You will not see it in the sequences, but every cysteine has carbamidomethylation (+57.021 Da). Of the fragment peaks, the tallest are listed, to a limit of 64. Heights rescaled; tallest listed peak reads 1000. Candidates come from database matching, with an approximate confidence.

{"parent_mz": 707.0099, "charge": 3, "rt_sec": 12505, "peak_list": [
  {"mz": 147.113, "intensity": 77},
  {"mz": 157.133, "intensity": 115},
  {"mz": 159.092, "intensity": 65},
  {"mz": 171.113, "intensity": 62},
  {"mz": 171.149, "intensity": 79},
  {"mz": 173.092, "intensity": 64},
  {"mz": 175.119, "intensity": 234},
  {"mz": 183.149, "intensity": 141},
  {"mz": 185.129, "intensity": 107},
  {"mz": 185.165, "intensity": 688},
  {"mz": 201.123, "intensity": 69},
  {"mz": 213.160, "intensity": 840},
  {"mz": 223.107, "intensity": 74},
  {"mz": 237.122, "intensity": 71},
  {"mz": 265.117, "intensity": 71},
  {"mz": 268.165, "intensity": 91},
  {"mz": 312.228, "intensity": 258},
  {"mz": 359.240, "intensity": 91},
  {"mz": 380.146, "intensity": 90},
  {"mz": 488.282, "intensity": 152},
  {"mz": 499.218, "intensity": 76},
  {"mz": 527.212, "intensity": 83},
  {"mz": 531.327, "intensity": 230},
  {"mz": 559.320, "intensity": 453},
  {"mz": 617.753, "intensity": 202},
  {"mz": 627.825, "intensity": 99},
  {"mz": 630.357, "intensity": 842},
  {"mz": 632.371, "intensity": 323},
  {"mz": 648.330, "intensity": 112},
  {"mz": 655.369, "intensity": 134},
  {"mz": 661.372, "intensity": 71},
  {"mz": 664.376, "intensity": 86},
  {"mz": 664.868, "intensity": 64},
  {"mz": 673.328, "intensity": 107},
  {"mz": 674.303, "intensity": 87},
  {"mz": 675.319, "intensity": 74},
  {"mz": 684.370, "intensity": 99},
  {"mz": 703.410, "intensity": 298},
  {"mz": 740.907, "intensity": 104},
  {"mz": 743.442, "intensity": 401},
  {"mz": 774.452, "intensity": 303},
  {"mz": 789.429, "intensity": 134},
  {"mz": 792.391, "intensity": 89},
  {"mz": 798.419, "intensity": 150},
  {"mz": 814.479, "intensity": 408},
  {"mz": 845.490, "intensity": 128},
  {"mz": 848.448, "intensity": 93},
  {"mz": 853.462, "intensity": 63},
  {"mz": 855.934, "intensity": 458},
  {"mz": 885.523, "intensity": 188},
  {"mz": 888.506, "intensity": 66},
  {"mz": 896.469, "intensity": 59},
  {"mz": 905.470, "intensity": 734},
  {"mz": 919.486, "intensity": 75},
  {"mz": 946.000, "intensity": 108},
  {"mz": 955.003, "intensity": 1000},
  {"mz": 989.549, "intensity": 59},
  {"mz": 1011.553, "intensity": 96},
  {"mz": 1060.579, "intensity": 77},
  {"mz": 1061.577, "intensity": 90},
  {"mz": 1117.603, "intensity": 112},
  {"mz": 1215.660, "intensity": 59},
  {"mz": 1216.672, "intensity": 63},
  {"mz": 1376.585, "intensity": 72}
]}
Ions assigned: 175.119 y1, 359.240 y3, 488.282 y4, 559.320 y5, 630.357 y6, 743.442 y7, 814.479 y8, 885.523 y9, 265.117 b2, 380.146 b3, 527.212 b4, 1376.585 b14, 237.122 a2, 499.218 a4
Proposed sequence: YTDFFGSSGSNAAAIAAEALR
ID confidence: firm
Modified residues: none
Theoretical neutral mass: 2118.0018 Da
Share of listed intensity explained: 27%
Stretches of unproven order: Y1-T2, F5-A12, A19-L20

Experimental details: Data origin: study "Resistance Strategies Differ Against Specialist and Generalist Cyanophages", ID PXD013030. The peptides result from digestion with trypsin. The measurements used Q Exactive as the mass spectrometer and HCD for fragmentation.